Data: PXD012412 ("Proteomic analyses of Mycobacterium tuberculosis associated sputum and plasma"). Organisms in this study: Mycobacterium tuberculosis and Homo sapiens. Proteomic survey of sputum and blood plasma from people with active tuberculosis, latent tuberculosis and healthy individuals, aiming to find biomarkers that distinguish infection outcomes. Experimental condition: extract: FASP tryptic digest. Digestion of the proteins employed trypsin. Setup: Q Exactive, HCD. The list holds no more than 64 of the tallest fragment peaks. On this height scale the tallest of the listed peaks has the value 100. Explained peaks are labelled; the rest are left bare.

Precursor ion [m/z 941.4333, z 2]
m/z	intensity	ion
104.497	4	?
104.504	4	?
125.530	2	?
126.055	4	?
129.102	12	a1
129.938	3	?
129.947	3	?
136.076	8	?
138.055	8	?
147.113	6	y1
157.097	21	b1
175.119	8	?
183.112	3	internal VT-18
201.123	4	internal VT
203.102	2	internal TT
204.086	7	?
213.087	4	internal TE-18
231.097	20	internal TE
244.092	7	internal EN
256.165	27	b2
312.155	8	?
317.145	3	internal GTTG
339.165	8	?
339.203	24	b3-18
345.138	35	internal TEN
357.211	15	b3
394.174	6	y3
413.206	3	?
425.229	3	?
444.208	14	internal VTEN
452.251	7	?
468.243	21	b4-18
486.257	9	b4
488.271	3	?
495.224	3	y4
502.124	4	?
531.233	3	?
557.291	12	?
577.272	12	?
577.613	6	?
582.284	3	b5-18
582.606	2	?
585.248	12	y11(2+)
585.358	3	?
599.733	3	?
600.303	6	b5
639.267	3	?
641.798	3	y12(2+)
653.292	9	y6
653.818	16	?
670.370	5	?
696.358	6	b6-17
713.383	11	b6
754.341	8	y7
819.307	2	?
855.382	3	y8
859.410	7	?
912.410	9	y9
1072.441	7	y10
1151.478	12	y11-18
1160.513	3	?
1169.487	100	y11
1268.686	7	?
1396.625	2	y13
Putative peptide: [Carbamyl]-IVTENIPC[Carbamidomethyl]GTTGTTC[Carbamidomethyl]SK - probable
Chemical formula: C75H128N22O30S2; Calculated mass: 1880.8608 Da; Precursor error: -4.7 ppm; Intensity explained: 72%; Bond coverage: 14 of 16; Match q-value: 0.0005; Protein: Mucin-5B (MUC5B, Q9HC84)